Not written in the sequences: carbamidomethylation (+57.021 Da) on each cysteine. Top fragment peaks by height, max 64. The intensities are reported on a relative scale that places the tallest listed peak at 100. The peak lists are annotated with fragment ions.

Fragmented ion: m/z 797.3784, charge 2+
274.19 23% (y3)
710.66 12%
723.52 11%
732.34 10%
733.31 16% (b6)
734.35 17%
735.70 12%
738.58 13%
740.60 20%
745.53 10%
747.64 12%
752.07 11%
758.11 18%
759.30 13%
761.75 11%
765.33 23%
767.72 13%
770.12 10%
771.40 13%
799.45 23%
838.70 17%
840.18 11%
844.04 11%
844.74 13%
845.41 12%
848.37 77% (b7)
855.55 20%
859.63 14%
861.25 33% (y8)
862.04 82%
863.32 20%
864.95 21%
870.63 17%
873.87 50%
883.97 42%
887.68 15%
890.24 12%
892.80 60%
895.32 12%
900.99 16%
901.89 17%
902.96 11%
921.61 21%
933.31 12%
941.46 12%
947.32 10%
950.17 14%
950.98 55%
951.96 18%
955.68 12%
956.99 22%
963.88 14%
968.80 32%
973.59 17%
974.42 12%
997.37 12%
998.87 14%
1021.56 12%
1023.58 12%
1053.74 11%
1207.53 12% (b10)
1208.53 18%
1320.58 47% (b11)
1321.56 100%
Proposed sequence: DYILEVDETEIPSA
Certainty: very likely
Mods: none | Mass error: -2.2 ppm | Backbone bonds with an ion: 4 of 13 | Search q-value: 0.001 | Source protein: Extragenic suppressor of kinetochore protein 1 (ekc1, O74511) | Protein's organism: Schizosaccharomyces pombe | Order not shown by the fragments: D1-V6, E8-E10, P12-A14

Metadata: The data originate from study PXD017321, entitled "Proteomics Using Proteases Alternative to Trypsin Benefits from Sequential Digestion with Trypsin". The sample was sourced from Schizosaccharomyces pombe OY26. Sample conditions: strain: oy26; material: whole cell lysate; extract: in-gel digest with AspN. Cleavage enzyme: Asp-N. Fragment spectra were generated by CID and measured on LTQ Orbitrap Elite. Fragments were measured at unit resolution, so match them within 0.5 m/z.